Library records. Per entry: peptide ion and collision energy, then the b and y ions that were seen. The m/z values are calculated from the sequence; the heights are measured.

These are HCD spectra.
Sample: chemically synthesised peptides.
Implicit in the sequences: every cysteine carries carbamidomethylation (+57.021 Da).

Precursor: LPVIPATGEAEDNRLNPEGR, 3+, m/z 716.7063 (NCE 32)
mass=1018.014, height=3 y19 2+ / mass=969.487, height=10 y18 2+ / mass=955.507, height=5 y8 / mass=919.953, height=12 y17 2+ / mass=863.411, height=100 y16 2+ / mass=814.885, height=6 y15 2+ / mass=779.366, height=5 y14 2+ / mass=728.842, height=3 y13 2+ / mass=700.332, height=2 y12 2+ / mass=685.363, height=3 y6
mass=635.810, height=5 y11 2+ / mass=600.292, height=1 y10 2+ / mass=572.279, height=1 y5 / mass=535.771, height=2 y9 2+ / mass=478.257, height=11 y8 2+ / mass=458.236, height=3 y4 / mass=423.297, height=6 b4 / mass=310.213, height=28 b3 / mass=232.140, height=7 y2 / mass=211.144, height=17 b2
mass=181.095, height=1 y3 2+ / mass=175.119, height=12 y1

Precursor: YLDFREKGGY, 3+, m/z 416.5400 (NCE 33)
mass=971.458, height=16 y8 / mass=856.431, height=14 y7 / mass=709.363, height=5 y6 / mass=553.262, height=4 y5 / mass=542.775, height=46 y9 2+ / mass=533.769, height=3 b9 2+ / mass=486.233, height=48 y8 2+ / mass=428.719, height=100 y7 2+ / mass=424.219, height=7 y4 / mass=355.185, height=2 y6 2+
mass=296.124, height=4 y3 / mass=277.155, height=3 b2 / mass=239.103, height=16 y2 / mass=182.081, height=42 y1

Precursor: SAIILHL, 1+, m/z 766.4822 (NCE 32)
mass=635.388, height=21 b6 / mass=608.413, height=3 y5 / mass=498.329, height=16 b5 / mass=495.329, height=9 y4 / mass=385.245, height=55 b4 / mass=382.245, height=30 y3 / mass=272.160, height=74 b3 / mass=269.161, height=100 y2 / mass=159.076, height=3 b2

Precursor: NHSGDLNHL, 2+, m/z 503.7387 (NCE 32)
mass=875.375, height=1 b8 / mass=755.368, height=60 y7 / mass=738.317, height=59 b7 / mass=668.336, height=19 y6 / mass=624.274, height=32 b6 / mass=611.315, height=2 y5 / mass=511.190, height=10 b5 / mass=496.288, height=10 y4 / mass=446.717, height=23 y8 2+ / mass=438.191, height=16 b8 2+
mass=396.163, height=1 b4 / mass=383.204, height=13 y3 / mass=339.141, height=12 b3 / mass=269.161, height=52 y2 / mass=252.109, height=100 b2 / mass=132.102, height=1 y1

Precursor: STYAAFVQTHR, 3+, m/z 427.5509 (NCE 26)
mass=929.495, height=9 y8 / mass=858.458, height=30 y7 / mass=787.421, height=27 y6 / mass=640.353, height=42 y5 / mass=597.307, height=8 y10 2+ / mass=546.783, height=100 y9 2+ / mass=541.284, height=59 y4 / mass=494.225, height=2 b5 / mass=465.251, height=74 y8 2+ / mass=429.733, height=59 y7 2+
mass=423.187, height=2 b4 / mass=413.226, height=28 y3 / mass=394.214, height=26 y6 2+ / mass=352.150, height=3 b3 / mass=320.680, height=10 y5 2+ / mass=312.178, height=9 y2 / mass=271.146, height=3 y4 2+ / mass=207.116, height=23 y3 2+ / mass=189.087, height=35 b2 / mass=175.119, height=9 y1

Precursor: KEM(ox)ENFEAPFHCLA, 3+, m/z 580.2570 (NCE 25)
mass=995.414, height=23 b8 / mass=944.429, height=8 y8 / mass=924.377, height=40 b7 / mass=825.358, height=17 b13 2+ / mass=815.387, height=48 y7 / mass=795.334, height=42 b6 / mass=768.816, height=16 b12 2+ / mass=744.350, height=100 y6 / mass=688.801, height=2 b11 2+ / mass=648.266, height=34 b5
mass=647.297, height=7 y5 / mass=534.223, height=4 b4 / mass=500.229, height=12 y4 / mass=498.211, height=9 b8 2+ / mass=462.692, height=28 b7 2+ / mass=408.197, height=22 y7 2+ / mass=405.180, height=6 b3 / mass=398.171, height=18 b6 2+ / mass=372.679, height=72 y6 2+ / mass=363.170, height=3 y3
mass=324.637, height=10 b5 2+ / mass=203.139, height=4 y2

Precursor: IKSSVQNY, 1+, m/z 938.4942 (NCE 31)
mass=825.410, height=56 y7 / mass=757.420, height=86 b7 / mass=697.315, height=14 y6 / mass=643.377, height=100 b6 / mass=610.283, height=11 y5 / mass=523.251, height=28 y4 / mass=515.319, height=95 b5 / mass=424.183, height=70 y3 / mass=416.250, height=28 b4 / mass=329.218, height=35 b3
mass=296.124, height=38 y2 / mass=242.186, height=60 b2 / mass=182.081, height=36 y1